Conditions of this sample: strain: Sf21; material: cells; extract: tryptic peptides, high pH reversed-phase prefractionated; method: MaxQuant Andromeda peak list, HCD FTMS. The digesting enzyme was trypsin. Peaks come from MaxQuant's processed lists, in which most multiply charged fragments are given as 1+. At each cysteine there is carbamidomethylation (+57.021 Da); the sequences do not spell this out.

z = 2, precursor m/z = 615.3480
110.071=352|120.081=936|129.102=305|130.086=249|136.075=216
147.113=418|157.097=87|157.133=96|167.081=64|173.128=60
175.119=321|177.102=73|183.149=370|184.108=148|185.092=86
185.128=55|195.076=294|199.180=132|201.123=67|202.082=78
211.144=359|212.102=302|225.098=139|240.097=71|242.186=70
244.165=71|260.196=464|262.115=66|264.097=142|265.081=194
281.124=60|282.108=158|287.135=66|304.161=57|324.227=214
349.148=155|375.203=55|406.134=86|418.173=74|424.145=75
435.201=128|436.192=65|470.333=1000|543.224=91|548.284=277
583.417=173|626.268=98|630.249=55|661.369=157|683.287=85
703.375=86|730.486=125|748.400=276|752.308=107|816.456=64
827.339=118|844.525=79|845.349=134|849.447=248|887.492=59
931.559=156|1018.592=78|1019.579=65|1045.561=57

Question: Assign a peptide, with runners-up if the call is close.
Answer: {"NPSSNFLPIIK": "very high, 99%"}

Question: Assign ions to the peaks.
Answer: y1 (147.113); y2 (260.196); y4 (470.333); y5 (583.417); y6 (730.486); y7 (844.525); y8 (931.559); y9 (1018.592); b2 (212.102); y1-H2O (129.102); y1-NH3 (130.086); y2-H2O (242.186); b2-NH3 (195.076); b3-H2O (281.124); b3-NH3 (282.108); b6-NH3 (630.249); a2 (184.108); PS-CO internal (157.097); PS-H2O internal (167.081); LP-CO internal (183.149); PS internal (185.092); SN internal (202.082); LP internal (211.144); LPI internal (324.227); SNF internal (349.148); NFL internal (375.203); Imm-F (120.081)

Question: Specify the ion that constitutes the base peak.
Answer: m/z 470.333 represents y4, namely the last 4 residues (PIIK), charge 1+.

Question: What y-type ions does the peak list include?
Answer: y1, y2, y4, y5, y6, y7, y8 and y9.

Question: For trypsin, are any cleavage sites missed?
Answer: The peptide contains none.

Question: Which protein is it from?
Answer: Mediator of RNA polymerase II transcription subunit 23 (LOC118264556, A0A9R0CY03, Spodoptera frugiperda), residues 392 to 402; it is shared, with other genes numbering 2.